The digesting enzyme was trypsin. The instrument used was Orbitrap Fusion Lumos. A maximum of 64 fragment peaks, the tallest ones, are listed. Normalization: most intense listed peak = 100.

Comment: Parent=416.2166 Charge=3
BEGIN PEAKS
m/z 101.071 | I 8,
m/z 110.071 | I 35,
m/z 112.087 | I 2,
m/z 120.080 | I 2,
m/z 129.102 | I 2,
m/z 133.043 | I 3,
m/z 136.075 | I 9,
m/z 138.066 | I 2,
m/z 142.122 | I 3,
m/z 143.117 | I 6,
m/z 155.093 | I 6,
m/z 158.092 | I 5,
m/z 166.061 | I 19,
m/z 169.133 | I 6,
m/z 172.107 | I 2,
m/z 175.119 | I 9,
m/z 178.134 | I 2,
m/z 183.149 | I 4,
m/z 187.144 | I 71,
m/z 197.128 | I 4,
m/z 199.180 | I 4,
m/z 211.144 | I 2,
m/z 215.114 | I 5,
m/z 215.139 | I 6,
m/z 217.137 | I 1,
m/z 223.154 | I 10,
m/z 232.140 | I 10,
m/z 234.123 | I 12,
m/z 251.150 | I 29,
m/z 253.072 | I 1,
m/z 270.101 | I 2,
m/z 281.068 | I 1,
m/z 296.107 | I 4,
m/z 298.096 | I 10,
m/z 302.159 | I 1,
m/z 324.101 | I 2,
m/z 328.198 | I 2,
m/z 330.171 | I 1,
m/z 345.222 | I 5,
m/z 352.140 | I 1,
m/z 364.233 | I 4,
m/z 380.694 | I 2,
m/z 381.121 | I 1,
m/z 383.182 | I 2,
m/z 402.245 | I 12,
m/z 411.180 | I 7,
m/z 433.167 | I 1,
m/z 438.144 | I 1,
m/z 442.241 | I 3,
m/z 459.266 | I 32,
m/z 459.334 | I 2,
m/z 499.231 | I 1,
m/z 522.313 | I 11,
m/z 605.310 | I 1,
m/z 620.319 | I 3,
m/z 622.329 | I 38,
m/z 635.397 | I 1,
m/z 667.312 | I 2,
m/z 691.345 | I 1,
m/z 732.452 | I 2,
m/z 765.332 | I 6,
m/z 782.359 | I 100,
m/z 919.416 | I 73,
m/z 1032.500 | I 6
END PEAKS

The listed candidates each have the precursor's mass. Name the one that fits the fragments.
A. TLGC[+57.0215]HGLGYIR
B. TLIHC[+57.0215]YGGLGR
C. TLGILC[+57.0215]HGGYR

Choice B, TLIHC[+57.0215]YGGLGR. Matched b and y ion counts: 3 for A, 10 for B and 3 for C.

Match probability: 0.99
Fragment annotation: 110.071 immonium H, 112.087 immonium R-NH3, 133.043 immonium C(cam), 136.075 immonium Y, 158.092 y1-NH3, 175.119 y1, 187.144 a2, 197.128 b2-H2O, 215.114 y2-NH3, 215.139 b2, 223.154 internal-IH-CO, 232.140 y2, 251.150 internal-IH, 270.101 internal-HC[+57.0215]-CO, 296.107 internal-C[+57.0215]Y-CO, 298.096 internal-HC[+57.0215], 324.101 internal-C[+57.0215]Y, 328.198 y3-NH3, 345.222 y3, 364.233 internal-LIH, 381.121 internal-C[+57.0215]YG, 402.245 y4, 411.180 internal-IHC[+57.0215], 438.144 internal-C[+57.0215]YGG, 442.241 y5-NH3, 459.266 y5, 622.329 y6, 765.332 y7-NH3, 782.359 y7, 919.416 y8, 1032.500 y9